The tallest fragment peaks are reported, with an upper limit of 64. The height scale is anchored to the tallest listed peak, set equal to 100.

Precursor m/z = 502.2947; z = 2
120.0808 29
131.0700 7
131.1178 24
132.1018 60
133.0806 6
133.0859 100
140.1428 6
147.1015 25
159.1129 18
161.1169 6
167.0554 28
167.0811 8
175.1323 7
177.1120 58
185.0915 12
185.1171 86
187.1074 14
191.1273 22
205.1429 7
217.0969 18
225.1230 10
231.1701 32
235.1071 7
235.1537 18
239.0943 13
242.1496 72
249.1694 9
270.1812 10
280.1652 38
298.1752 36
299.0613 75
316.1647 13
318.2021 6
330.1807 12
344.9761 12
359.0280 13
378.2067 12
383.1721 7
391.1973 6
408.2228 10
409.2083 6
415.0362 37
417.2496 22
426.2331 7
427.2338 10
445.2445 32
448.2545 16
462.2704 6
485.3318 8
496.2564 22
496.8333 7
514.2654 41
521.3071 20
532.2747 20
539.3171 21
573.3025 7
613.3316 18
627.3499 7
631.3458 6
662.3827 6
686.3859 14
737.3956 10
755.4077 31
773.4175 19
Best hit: LQPSIFSVL 99%
Modifications: none | Formula: C48H78N10O13 | Theoretical neutral mass: 1002.5750 Da | Mass error: -0.1 ppm | Intensity explained: 35% | Cleavages seen: 6 of 8 | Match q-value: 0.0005 | Protein's organism: Homo sapiens | Order not shown by the fragments: L1-Q2, P3-S4
Peak annotations:
| m/z | ion |
|---|---|
| 120.0808 | F immonium |
| 132.1018 | y1 |
| 225.1230 | b2-NH3 |
| 231.1701 | y2 |
| 242.1496 | b2 |
| 280.1652 | PSI-H2O internal |
| 298.1752 | PSI internal |
| 318.2021 | y3 |
| 408.2228 | b4-H2O |
| 409.2083 | b4-NH3 |
| 426.2331 | b4 |
| 445.2445 | PSIF internal |
| 521.3071 | b5-H2O |
| 532.2747 | PSIFS internal |
| 539.3171 | b5 |
| 631.3458 | PSIFSV internal |
| 686.3859 | b6 |
| 755.4077 | b7-H2O |
| 773.4175 | b7 |

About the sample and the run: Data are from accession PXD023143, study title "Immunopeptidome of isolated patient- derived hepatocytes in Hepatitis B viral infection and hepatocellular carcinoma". Organism of origin: Homo sapiens. Sample details: extract: HLA-I bound peptides (immunoprecipitation). The peptides went into the measurement without being digested by a protease. Instrument used: Orbitrap Fusion Lumos. Fragmentation used: HCD.